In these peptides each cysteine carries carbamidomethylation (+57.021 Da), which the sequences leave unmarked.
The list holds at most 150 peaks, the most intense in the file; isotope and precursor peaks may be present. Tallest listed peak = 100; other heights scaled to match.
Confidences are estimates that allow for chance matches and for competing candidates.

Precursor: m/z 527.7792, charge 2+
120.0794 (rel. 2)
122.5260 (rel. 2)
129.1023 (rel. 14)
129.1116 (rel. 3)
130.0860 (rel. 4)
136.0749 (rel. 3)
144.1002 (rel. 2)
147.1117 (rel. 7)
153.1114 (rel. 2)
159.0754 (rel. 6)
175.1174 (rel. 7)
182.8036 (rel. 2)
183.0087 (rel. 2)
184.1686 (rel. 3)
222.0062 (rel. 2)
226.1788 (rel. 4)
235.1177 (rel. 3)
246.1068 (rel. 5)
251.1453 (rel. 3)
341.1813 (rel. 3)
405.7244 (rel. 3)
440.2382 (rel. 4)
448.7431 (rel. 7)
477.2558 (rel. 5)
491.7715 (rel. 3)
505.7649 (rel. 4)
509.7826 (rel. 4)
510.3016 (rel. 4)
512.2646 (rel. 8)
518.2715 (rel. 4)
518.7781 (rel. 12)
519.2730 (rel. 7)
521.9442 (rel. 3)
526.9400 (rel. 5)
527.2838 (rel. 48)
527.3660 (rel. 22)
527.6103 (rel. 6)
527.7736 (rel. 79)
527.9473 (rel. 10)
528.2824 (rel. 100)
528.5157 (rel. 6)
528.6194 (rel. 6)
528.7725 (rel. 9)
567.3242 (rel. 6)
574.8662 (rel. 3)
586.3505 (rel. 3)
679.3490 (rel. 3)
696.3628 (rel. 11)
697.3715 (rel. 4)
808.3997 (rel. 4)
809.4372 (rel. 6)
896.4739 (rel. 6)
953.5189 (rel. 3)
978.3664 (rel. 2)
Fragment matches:
y1+ +R	175.1174
y4+ +TKY	567.3242
y5+ +E	696.3628
y6+ +L	809.4372
y7+ +S	896.4739
y7++	448.7431
y8+ +G	953.5189
y8++	477.2558
b2+ +TG	159.0754
b3+ +S	246.1068
y5-NH3+	679.3490
y7-NH3++	440.2382
b4-H2O+	341.1813
parent-H2O++	518.7781
parent-NH3++	519.2730
parent++	527.7736
imm R	129.1116
imm Y	136.0749
y5+ isotope	697.3715
Proposed sequence: TGSLETKYR 0.99
Mods: none | Formula: C45H75N13O16 | Calculated monoisotopic mass: 1053.5455 Da | Bond coverage: 6 of 8 | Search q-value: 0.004 | Protein: Non-selective voltage-gated ion channel VDAC1 (VDAC1, P21796) | Order taken from the database: T6-Y8

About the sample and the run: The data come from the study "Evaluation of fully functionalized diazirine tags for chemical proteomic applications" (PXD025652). organism=Homo sapiens. Digest: trypsin. Mass spectrometer: Orbitrap Fusion Lumos. Fragmentation method: HCD.